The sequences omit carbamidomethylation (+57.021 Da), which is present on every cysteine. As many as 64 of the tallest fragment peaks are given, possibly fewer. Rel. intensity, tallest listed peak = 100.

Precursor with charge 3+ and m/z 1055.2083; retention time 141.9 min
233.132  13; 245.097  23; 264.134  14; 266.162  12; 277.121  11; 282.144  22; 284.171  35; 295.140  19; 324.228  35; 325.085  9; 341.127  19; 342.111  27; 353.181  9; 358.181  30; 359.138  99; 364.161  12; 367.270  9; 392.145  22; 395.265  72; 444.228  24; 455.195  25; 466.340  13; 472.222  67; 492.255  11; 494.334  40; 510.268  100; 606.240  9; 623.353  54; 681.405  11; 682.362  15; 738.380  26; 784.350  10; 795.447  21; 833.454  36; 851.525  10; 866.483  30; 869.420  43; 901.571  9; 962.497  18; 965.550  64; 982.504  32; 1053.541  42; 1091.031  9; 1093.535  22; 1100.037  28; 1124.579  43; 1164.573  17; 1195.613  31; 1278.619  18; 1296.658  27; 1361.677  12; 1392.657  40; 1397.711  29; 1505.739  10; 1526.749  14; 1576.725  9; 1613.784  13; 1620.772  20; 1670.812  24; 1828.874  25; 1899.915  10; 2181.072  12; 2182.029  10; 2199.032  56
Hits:
  NPM[Oxidation]LPLIAVPTTAGTGSETTAAAIMDLPEHK (confidence 0.99)
Modifications: oxidation on M3 | Molecular formula: C137H227N35O46S2 | Calculated mass: 3162.5941 Da | Precursor mass error: +2.8 ppm | Matched intensity: 75% | From protein: Hydroxyacid-oxoacid transhydrogenase, mitochondrial (hphd-1, Q9U2M4) | Position in protein: 173-203 | Precursor neutral mass: 3162.603 Da | Residues whose order the peaks leave open: N1-M3, P5-L6, P10-T12, G14-T15, P28-E29, H30-K31
Ions assigned:
233.132  13 "?"; 245.097  23 "internal PM[Oxidation]"; 264.134  14 "?"; 266.162  12 "y2-H2O+"; 277.121  11 "?"; 282.144  22 "?"; 284.171  35 "y2+"; 295.140  19 "b3-CH4SO+"; 324.228  35 "internal LPL"; 325.085  9 "?"; 341.127  19 "b3-H2O+"; 342.111  27 "b3-NH3+"; 353.181  9 "?"; 358.181  30 "internal PM[Oxidation]L"; 359.138  99 "b3+"; 364.161  12 "internal PEH"; 367.270  9 "?"; 392.145  22 "?"; 395.265  72 "internal PLIA"; 444.228  24 "a4+"; 455.195  25 "b4-NH3+"; 466.340  13 "?"; 472.222  67 "b4+"; 492.255  11 "y4-H2O+"; 494.334  40 "internal PLIAV"; 510.268  100 "y4+"; 606.240  9 "?"; 623.353  54 "y5+"; 681.405  11 "internal PM[Oxidation]LPLI"; 682.362  15 "b6+"; 738.380  26 "y6+"; 784.350  10 "?"; 795.447  21 "b7+"; 833.454  36 "?"; 851.525  10 "?"; 866.483  30 "b8+"; 869.420  43 "y7+"; 901.571  9 "?"; 962.497  18 "?"; 965.550  64 "b9+"; 982.504  32 "y8+"; 1053.541  42 "y9+"; 1091.031  9 "y22-H2O++"; 1093.535  22 "?"; 1100.037  28 "y22++"; 1124.579  43 "y10+"; 1164.573  17 "?"; 1195.613  31 "y11+"; 1278.619  18 "?"; 1296.658  27 "y12+"; 1361.677  12 "?"; 1392.657  40 "?"; 1397.711  29 "y13+"; 1505.739  10 "?"; 1526.749  14 "y14+"; 1576.725  9 "?"; 1613.784  13 "y15+"; 1620.772  20 "?"; 1670.812  24 "y16+"; 1828.874  25 "y18+"; 1899.915  10 "y19+"; 2181.072  12 "y22-H2O+"; 2182.029  10 "y22-NH3+"; 2199.032  56 "?"
Likely co-fragmented peptide: FEDVDINNAMEPFLTAER (2+, m/z 1055.99): b2+ 277.121, b3+ 392.145, b5+ 606.240, y7+ 833.454, y8+ 962.497, y9+ 1093.535, y10+ 1164.573, y11+ 1278.619, y12+ 1392.657, y13+ 1505.739, y14+ 1620.772

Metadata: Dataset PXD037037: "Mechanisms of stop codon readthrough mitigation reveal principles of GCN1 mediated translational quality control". The study's record names Caenorhabditis elegans and Homo sapiens. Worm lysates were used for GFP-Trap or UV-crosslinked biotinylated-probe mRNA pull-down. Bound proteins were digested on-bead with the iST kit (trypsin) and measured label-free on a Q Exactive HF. Digestion protease: trypsin. Setup: Q Exactive HF, HCD.